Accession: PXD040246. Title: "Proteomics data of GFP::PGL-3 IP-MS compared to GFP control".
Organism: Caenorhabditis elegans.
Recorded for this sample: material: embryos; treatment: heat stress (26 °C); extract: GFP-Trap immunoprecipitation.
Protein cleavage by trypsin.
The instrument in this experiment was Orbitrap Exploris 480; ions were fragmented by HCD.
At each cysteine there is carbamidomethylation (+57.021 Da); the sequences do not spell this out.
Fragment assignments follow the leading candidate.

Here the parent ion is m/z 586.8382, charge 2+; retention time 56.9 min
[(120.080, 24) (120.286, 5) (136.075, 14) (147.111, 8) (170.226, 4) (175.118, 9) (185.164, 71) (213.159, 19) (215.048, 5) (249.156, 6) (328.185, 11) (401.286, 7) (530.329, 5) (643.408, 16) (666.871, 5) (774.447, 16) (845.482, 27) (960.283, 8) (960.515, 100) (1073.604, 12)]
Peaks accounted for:
  175.118 y1
  185.164 a2
  213.159 b2
  328.185 b3
  401.286 y3
  530.329 y4
  643.408 y5
  774.447 y6
  845.482 y7
  960.515 y8
  1073.604 y9
Proposed peptides:
* VIDAMLELIR - 0.99
Mods: none; Elemental formula: C52H93N13O15S; Monoisotopic mass: 1171.6635 Da; Error: -1.4 ppm; Backbone bonds with an ion: 8 of 9; Source protein: Cullin-1 (cul-1, Q17389); Residues: 175-184; Taxon: Caenorhabditis elegans